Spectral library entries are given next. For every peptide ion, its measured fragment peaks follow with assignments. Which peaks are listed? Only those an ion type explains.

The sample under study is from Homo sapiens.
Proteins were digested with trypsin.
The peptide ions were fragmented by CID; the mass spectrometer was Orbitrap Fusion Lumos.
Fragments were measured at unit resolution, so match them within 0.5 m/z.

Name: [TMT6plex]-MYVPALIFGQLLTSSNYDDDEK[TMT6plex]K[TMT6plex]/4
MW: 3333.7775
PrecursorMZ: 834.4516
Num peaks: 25
376.28 7 y1
489.41 9 y4++
509.37 10 b7++
583.03 13 b8++
604.32 15 y6++
623.29 8 b3
675.47 10 b10++
686.09 22 y7++
732.07 100 b11++
786.55 70 y9++
788.65 40 b12++
838.99 11 b13++
862.54 8 y3
873.81 40 b14-H2O++
880.63 66 y11++
882.53 7 b14++
904.58 10 b6
905.63 4 b6 isotope
917.13 15 b15-H2O++
928.15 11 y12-H2O++
937.29 53 y12++
993.81 10 y13++
1017.53 23 b7
1018.61 8 b7 isotope
1086.05 10 y15++
Probability correct: 99%

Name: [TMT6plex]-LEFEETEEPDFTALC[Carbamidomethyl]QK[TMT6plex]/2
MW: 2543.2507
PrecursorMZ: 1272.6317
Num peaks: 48
376.26 3 y1
472.37 9 b2
504.36 2 y2
619.31 6 b3
664.36 11 y3
720.46 6 a4
748.44 11 b4
777.42 6 y4
848.52 12 y5
877.42 25 b5
878.36 2 b5 isotope
949.58 8 y6
950.74 4 y6 isotope
960.48 4 b6-H2O
978.46 12 b6
1089.56 9 b7-H2O
1096.58 54 y7
1097.61 5 y7 isotope
1107.53 35 b7
1108.54 5 b7 isotope
1193.62 3 y8-H2O
1208.54 8 a8
1211.56 2 y8
1218.53 6 b8-H2O
1236.56 83 b8
1237.59 12 b8 isotope
1263.63 7 p-H2O++
1290.63 3 y9-H2O
1308.66 100 y9
1309.65 15 y9 isotope
1419.74 7 y10-H2O
1430.50 4 b10-H2O
1437.70 21 y10
1438.74 4 y10 isotope
1448.65 32 b10
1449.51 4 b10 isotope
1548.74 2 y11-H2O
1566.79 8 y11
1595.66 4 b11
1667.76 15 y12
1696.82 4 b12
1767.72 3 b13
1778.89 5 y13-H2O
1796.79 9 y13
1797.96 3 y13 isotope
1880.79 7 b14
1907.89 2 y14-H2O
1925.77 4 y14
Probability correct: 99%

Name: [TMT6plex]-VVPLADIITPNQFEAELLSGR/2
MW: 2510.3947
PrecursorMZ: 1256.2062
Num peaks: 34
400.27 8 a2
428.33 61 b2
429.24 14 b2 isotope
525.34 5 b3
545.37 11 y5
610.50 5 a4
638.48 15 b4
639.46 7 b4 isotope
709.54 16 b5
745.43 18 y7
746.42 7 y7 isotope
824.55 100 b6
825.54 52 b6 isotope
874.50 8 y8
909.60 5 a7
937.61 53 b7
938.62 33 b7 isotope
1021.46 9 y9
1050.65 68 b8
1051.69 56 b8 isotope
1133.73 20 b9-H2O
1134.69 13 b9-H2O isotope
1151.75 51 b9
1152.75 46 b9 isotope
1343.58 7 y12-NH3
1360.68 94 y12
1443.71 5 y13-H2O
1444.67 6 y13-NH3
1445.67 4 y13-NH3 isotope
1461.71 64 y13
1574.81 43 y14
1687.83 49 y15
1802.85 14 y16
1873.84 8 y17
Probability correct: 99%

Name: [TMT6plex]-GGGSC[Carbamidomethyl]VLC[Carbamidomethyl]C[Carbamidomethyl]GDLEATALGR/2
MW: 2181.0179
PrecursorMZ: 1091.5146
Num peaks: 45
416.19 4 y4
460.30 2 a4
488.23 5 b4
517.34 5 y5
588.37 23 y6
620.29 6 a5
648.31 17 b5
717.39 7 y7
719.38 16 a6
747.36 30 b6
812.42 4 y8-H2O
830.51 93 y8
831.48 12 y8 isotope
860.46 38 b7
861.59 4 b7 isotope
945.44 3 y9
992.48 6 a8
1002.50 14 y10 or b8-H2O
1020.51 23 b8
1082.71 14 p-H2O++
1152.51 3 a9
1162.55 21 y11
1163.47 2 y11 isotope
1180.56 10 b9
1237.50 4 b10
1305.60 5 y12-NH3
1322.60 32 y12
1323.52 5 y12 isotope
1352.54 100 b11
1353.68 12 b11 isotope
1435.65 32 y13
1436.66 4 y13 isotope
1465.59 9 b12
1534.83 7 y14
1566.69 2 a13
1594.70 26 b13
1595.75 3 b13 isotope
1665.71 5 b14
1694.72 6 y15
1766.70 3 b15
1781.83 3 y16
1819.75 2 b16-H2O
1837.72 4 b16
1895.81 4 y18
1950.91 4 b17
Probability correct: 99%

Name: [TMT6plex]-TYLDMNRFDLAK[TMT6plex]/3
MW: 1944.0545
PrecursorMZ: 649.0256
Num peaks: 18
331.28 3 b1
376.30 9 y1
447.30 12 y2
560.32 28 y3
561.41 10 y3 isotope
607.29 8 b3
612.56 100 y8++
643.18 11 p-H2O+++
669.88 5 y9++
675.52 8 y4
676.60 3 y4 isotope
693.57 66 b9++
722.39 39 b4
723.39 23 b4 isotope
808.20 9 y11++
822.51 8 y5
823.44 4 y5 isotope
853.48 5 b5
Probability correct: 99%